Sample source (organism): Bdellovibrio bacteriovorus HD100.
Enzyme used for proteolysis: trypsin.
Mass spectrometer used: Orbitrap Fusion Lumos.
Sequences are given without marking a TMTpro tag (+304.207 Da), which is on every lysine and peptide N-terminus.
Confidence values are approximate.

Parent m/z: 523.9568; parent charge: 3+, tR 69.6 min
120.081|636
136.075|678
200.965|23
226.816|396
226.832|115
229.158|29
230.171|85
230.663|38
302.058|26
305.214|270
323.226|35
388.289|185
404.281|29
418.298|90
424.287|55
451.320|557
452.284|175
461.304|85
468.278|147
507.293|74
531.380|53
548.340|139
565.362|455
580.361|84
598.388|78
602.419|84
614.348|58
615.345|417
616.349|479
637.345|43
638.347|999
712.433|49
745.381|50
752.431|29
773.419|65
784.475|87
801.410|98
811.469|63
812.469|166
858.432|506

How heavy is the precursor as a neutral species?
The m/z less the proton mass (1.00728), all multiplied by 3, is 1568.849 Da.

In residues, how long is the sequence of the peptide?
Residue count: 8.

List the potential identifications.
FADYGFNK
Est. probability: 0.99

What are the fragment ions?
120.081 imm. F | 136.075 imm. Y | 305.214 cleaved tag | 424.287 a1 | 451.320 y1 | 452.284 b1 | 548.340 y2-NH3 | 565.362 y2 | 638.347 b3 | 712.433 y3 | 752.431 y4-NH3 | 773.419 a4 | 801.410 b4 | 858.432 b5

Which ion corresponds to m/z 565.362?
The ion y2 accounts for m/z 565.362: the last 2 residues (NK), charge 1+.

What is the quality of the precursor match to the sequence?
Computed m/z 523.9568, giving +0.1 ppm error.

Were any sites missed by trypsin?
No, none.

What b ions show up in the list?
b1, b3, b4 and b5.